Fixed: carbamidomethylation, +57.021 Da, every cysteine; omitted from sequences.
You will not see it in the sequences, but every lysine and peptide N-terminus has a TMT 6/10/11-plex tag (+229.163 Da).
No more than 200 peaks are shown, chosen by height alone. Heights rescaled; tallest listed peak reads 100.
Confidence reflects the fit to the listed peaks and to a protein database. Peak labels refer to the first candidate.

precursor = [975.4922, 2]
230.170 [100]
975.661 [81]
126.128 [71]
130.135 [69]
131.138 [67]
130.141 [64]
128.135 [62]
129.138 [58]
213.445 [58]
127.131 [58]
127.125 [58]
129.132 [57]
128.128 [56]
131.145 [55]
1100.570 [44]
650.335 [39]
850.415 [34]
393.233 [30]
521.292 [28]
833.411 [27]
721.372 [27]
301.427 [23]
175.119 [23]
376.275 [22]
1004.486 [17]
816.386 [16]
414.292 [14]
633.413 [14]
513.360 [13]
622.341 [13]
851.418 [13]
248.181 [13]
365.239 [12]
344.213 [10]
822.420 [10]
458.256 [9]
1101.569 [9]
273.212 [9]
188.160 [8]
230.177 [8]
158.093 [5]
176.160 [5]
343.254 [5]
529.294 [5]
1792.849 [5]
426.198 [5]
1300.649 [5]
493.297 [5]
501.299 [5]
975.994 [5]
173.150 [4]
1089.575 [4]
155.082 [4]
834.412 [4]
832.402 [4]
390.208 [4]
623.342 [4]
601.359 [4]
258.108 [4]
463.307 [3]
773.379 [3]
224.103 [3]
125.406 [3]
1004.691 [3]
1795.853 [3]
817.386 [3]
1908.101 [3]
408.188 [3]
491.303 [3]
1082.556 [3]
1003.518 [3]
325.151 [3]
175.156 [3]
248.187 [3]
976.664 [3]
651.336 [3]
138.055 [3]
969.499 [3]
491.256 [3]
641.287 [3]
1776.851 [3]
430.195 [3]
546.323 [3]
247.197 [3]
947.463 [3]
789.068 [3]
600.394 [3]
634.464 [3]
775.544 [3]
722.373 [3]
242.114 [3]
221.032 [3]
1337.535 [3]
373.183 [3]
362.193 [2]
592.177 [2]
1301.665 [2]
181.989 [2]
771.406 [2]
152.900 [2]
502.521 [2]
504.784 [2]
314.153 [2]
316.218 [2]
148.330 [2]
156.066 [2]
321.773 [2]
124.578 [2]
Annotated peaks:
230.170  intact tag
126.128  tag reporter
130.135  tag reporter
131.138  tag reporter
130.141  tag reporter
128.135  tag reporter
129.138  tag reporter
127.131  tag reporter
127.125  tag reporter
129.132  tag reporter
128.128  tag reporter
131.145  tag reporter
1100.570  y11+
650.335  b3+
850.415  b5+
393.233  b1+
521.292  b2+
833.411  y8+
721.372  b4+
175.119  y1+
1004.486  b7+
816.386  y8-NH3+
622.341  a3+
851.418  b5+ isotope
365.239  a1+
822.420  a5+
1101.569  y11+ isotope
158.093  y1-NH3+
1300.649  y13+
493.297  a2+
155.082  int. PG
834.412  y8+ isotope
832.402  b5-H2O+
390.208  y3+
623.342  a3+ isotope
258.108  int. QE
224.103  int. PGS-H2O
817.386  y8-NH3+ isotope
1082.556  y11-H2O+
1003.518  y10+
651.336  b3+ isotope
491.256  y4+
947.463  b6+
722.373  b4+ isotope
242.114  int. PGS
373.183  y3-NH3+
Top hit: YQEAEPGIPGSTTSQR, 0.99
Chemical formula: C80[13C]4H133N22[15N]O30
Mass error: +0.3 ppm
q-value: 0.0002
Protein match: Splicing regulator ARVCF (Arvcf, P98203)
Species: Mus musculus
Residues the ladder does not order: P9-T12, S14-Q15

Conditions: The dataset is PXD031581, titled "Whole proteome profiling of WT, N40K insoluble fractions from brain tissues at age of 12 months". The sample was taken from Mus musculus. Sample details: run type: fraction series; material: hippocampus; time: 12 months of age; extract: RIPA-insoluble fraction (8 M urea, 2% SDS); tmt mix: wild type and N40K transgenic; fraction: 25. Peptides were generated by digestion with trypsin. Measured on Q Exactive HF (HCD).